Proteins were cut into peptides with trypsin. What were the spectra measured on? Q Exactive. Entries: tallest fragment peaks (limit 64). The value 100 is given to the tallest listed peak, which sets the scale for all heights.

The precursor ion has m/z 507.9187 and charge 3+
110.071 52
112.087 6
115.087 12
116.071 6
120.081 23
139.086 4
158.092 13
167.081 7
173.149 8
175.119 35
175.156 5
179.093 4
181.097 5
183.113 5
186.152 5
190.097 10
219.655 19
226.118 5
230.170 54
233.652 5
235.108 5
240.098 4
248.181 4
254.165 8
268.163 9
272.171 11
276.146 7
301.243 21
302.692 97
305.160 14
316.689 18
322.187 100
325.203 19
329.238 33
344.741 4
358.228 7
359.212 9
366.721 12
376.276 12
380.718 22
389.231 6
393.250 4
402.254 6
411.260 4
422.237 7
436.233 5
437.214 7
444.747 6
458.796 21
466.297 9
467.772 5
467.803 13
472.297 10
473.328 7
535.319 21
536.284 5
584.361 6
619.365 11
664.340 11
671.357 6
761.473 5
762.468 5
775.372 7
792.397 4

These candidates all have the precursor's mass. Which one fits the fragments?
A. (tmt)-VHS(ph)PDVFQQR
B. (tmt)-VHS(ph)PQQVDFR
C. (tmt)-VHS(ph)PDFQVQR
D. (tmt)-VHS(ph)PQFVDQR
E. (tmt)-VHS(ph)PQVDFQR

Candidate B: (tmt)-VHS(ph)PQQVDFR.

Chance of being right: 99%
Marked peaks: y1 +R 175.12; y2 +F 322.19; y3 +D 437.21; y4 +V 536.28; y5 +Q 664.34; y6 +Q 792.40; b1 +(tmt)-V 329.24; b2 +H 466.30; b2++ 233.65; y1-NH3 158.09; y2-NH3 305.16; y6-NH3 775.37; b3-H3PO4 535.32; b3-H3PO4++ 268.16; b4-H3PO4++ 316.69; b5-H3PO4++ 380.72; b6-H3PO4++ 444.75; a1 301.24; int PQ 226.12; immonium H 110.07; immonium R-NH3 112.09; immonium F 120.08; tag ion 230.17